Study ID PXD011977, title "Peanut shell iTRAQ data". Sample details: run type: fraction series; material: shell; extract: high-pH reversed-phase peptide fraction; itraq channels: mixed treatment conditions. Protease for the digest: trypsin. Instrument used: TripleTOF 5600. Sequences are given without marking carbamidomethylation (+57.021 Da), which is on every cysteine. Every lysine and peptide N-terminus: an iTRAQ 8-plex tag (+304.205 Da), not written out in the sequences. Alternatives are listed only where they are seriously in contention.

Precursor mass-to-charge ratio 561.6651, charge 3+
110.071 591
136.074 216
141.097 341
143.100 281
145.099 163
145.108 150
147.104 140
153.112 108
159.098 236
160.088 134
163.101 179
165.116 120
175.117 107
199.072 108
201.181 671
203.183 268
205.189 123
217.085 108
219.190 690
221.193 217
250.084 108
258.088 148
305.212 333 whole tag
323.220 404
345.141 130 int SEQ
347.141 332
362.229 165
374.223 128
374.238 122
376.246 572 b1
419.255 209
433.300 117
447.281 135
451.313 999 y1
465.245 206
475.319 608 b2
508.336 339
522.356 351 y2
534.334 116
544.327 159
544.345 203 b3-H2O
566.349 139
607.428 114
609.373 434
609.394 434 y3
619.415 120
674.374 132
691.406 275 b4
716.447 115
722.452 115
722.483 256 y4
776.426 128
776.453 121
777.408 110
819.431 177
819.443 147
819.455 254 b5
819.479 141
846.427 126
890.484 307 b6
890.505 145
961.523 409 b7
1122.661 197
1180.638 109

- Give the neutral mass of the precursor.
  The value is 1681.973 Da, the product of (m/z − 1.00728) and 3.

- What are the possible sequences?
  #1 AVSEQAALSAK	secure, 99%

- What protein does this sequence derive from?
  ACB domain-containing protein (Ahy_A09g044692, A0A445BKI9), residues 636 to 646; it is shared, with other genes numbering 1.

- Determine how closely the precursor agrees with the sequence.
  The calculated value is m/z 561.6681, and the resulting error is -5.3 ppm.

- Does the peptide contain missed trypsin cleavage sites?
  None were missed.